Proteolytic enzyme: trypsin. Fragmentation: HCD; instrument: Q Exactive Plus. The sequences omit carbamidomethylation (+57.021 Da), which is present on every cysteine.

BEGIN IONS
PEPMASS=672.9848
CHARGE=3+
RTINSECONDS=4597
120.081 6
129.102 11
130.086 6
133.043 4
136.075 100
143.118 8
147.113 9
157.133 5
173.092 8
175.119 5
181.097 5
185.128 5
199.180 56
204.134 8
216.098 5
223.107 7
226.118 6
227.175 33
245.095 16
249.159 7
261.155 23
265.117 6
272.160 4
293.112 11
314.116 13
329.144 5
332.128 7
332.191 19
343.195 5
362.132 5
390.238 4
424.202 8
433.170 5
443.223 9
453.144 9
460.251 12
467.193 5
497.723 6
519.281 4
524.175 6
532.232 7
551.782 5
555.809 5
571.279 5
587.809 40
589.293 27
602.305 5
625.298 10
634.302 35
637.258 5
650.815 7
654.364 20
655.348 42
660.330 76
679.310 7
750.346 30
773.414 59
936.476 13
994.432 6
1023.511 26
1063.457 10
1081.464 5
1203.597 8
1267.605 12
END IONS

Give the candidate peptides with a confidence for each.
LLYECAPM[Oxidation]SYLAEQAGGK (secure, 99%)

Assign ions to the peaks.
- 129.102: y(1)-18
- 130.086: y(1)-17
- 133.043: imm C(cam)
- 136.075: imm Y
- 147.113: y(1)
- 157.133: internal-LA-28
- 185.128: internal-LA
- 199.180: a(2)
- 204.134: y(2)
- 227.175: b(2)
- 245.095: internal-PM[Oxidation]
- 261.155: y(3)
- 265.117: internal-YE-28
- 293.112: internal-YE
- 314.116: internal-PM[Oxidation]S-18
- 329.144: internal-AEQ
- 332.128: internal-PM[Oxidation]S
- 332.191: y(4)
- 390.238: b(3)
- 443.223: y(5)-17
- 453.144: internal-YEC
- 460.251: y(5)
- 519.281: b(4)
- 571.279: y(6)-18
- 589.293: y(6)
- 602.305: y(12)-64^2
- 625.298: y(12)-18^2
- 634.302: y(12)^2
- 660.330: y(7)
- 679.310: b(5)
- 750.346: b(6)
- 773.414: y(8)
- 936.476: y(9)
- 994.432: b(8)
- 1023.511: y(10)
- 1063.457: b(9)-18
- 1081.464: b(9)
- 1203.597: y(12)-64
- 1267.605: y(12)

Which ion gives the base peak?
m/z 136.075 is labelled imm Y, which refers to the immonium ion of tyrosine.